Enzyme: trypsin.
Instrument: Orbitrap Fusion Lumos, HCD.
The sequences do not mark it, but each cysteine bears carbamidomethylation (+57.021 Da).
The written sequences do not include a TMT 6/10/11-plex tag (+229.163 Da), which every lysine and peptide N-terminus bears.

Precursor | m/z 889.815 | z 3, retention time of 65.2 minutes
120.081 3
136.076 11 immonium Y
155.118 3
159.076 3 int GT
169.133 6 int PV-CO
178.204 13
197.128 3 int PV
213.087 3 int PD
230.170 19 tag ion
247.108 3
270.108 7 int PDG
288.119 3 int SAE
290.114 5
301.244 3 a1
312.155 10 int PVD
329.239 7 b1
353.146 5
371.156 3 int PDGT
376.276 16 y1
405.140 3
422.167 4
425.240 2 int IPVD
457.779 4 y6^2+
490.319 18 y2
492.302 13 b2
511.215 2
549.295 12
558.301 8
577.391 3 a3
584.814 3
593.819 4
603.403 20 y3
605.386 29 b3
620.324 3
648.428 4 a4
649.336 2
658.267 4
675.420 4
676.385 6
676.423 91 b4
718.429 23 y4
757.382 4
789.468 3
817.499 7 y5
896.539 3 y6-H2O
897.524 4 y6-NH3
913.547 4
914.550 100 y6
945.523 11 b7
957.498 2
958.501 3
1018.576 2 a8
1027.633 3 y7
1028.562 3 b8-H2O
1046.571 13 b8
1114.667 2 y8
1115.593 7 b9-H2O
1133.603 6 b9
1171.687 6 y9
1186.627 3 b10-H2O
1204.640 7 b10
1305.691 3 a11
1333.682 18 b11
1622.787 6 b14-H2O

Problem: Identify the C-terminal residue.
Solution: Lysine, i.e. K.

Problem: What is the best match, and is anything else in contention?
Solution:
* VYLAPDGTSAEYGSIPVDINK 99%

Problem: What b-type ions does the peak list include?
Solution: b1, b2, b3, b4, b7, b8, b9, b10 and b11.

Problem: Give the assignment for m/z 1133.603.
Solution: The ion b9 gives the peak at m/z 1133.603; it corresponds to the first 9 residues (VYLAPDGTS), charge 1+.

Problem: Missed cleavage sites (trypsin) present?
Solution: Zero.

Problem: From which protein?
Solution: Plexin-B2 (Plxnb2, B2RXS4), residues 420 to 440 (shared; other genes: 1).